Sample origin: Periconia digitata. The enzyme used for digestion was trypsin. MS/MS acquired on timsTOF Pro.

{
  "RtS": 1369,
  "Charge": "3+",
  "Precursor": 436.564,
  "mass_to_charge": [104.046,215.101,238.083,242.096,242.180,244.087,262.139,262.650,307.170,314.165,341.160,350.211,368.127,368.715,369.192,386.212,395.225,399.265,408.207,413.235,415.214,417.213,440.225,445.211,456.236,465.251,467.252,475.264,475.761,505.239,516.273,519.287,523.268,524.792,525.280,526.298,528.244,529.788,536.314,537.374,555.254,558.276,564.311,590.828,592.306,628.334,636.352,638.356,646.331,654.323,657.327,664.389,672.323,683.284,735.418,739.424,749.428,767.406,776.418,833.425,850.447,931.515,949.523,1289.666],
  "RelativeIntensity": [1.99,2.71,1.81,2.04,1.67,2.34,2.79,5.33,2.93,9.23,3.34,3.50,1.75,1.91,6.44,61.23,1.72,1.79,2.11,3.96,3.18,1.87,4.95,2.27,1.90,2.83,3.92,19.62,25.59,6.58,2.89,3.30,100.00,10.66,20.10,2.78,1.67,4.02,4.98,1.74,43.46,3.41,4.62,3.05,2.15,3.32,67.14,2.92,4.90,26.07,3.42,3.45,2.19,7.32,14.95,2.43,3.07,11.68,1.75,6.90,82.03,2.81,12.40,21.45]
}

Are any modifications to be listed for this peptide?
None to report.

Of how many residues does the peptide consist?
Its length is 11 residues.

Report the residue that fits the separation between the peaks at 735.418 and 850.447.
The step is 115.029; aspartate (D) has residue mass 115.027 and matches it.

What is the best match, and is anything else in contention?
QMVVDVLHPNR - 99%

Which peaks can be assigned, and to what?
- 386.212: y3
- 523.268: y4
- 262.139: y4++
- 636.352: y5
- 735.418: y6
- 850.447: y7
- 949.523: y8
- 475.264: y8++
- 524.792: y9++
- 672.323: b6
- 369.192: y3-NH3
- 833.425: y7-NH3
- 417.213: y7-NH3++
- 931.515: y8-H2O
- 516.273: y9-NH3++
- 242.096: b2-H2O
- 341.160: b3-H2O
- 440.225: b4-H2O
- 555.254: b5-H2O
- 654.323: b6-H2O
- 767.406: b7-H2O
- 558.276: b10-H2O++
- 215.101: int(VD)
- 413.235: int(VVDV)
- 445.211: int(MVVD)

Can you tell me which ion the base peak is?
Assignment for m/z 523.268: y4, i.e. the last 4 residues (HPNR), charge 1+.

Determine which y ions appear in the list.
y3, y4, y5, y6, y7, y8 and y9.

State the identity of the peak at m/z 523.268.
The ion at m/z 523.268 is y4, corresponding to the last 4 residues (HPNR), charge 1+.

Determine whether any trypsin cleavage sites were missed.
No missed cleavages.